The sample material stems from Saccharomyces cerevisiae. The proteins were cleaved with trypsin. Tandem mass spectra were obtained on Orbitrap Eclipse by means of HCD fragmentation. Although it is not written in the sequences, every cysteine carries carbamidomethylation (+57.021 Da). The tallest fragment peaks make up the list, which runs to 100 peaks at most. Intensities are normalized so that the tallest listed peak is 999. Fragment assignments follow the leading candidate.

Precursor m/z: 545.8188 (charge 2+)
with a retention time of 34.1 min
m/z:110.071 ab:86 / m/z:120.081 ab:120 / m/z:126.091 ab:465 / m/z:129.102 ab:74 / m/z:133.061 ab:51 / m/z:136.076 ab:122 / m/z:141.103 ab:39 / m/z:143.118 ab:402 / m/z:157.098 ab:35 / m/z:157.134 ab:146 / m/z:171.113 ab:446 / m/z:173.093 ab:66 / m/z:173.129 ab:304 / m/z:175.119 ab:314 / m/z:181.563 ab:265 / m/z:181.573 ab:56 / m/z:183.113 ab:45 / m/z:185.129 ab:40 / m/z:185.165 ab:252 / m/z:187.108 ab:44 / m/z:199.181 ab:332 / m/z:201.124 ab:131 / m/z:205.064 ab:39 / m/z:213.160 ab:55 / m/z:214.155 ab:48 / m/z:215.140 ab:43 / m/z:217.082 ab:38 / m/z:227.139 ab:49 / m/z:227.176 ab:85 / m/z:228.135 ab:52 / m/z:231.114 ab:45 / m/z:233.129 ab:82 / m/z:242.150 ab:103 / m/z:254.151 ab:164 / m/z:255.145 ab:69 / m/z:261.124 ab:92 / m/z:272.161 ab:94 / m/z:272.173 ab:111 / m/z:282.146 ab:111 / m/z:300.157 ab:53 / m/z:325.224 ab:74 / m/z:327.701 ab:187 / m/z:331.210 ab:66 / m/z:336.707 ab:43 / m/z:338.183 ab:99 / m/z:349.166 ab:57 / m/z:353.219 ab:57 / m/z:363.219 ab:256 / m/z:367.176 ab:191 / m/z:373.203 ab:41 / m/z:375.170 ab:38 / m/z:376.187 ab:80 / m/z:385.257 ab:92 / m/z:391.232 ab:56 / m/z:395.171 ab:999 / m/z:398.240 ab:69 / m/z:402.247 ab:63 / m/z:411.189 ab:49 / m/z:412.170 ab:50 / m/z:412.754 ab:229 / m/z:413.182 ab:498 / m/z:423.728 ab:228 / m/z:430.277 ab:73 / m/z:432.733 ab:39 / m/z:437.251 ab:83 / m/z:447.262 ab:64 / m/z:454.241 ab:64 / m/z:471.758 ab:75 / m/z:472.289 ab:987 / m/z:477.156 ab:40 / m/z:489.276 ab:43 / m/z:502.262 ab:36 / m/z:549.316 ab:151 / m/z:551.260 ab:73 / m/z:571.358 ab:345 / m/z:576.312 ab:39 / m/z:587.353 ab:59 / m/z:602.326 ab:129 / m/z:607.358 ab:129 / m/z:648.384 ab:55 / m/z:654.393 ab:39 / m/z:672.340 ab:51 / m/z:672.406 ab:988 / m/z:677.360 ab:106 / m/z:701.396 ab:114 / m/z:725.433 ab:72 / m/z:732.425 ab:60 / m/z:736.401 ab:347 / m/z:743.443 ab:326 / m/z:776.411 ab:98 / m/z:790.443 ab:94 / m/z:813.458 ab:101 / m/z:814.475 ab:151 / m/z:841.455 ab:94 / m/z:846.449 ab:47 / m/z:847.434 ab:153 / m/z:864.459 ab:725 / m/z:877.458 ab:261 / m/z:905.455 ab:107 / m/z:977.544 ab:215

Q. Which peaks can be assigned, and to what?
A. 175.119 is y(1), 338.183 is y(2), 437.251 is y(3), 607.358 is y(4), 736.401 is y(5), 864.459 is y(6), 432.733 is y(6) 2+, 977.544 is y(7), 489.276 is y(7) 2+, 227.176 is b(2), 846.449 is y(6)-H2O, 847.434 is y(6)-NH3, 423.728 is y(6)-H2O 2+, 199.181 is a(2), 126.091 is K(ac)-NH3 immonium, 136.076 is Y immonium, 143.118 is K(ac) immonium

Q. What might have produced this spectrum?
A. ILQEK[Acetyl]VYR [very high]

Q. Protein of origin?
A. Activator of C kinase protein 1 (ACK1, Q07622), residues 180 to 187.

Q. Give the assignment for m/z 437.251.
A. The annotation at m/z 437.251 is y(3), which stands for the last 3 residues (VYR), charge 1+.

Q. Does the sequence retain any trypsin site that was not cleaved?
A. None.

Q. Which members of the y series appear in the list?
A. y1, y2, y3, y4, y5, y6 and y7.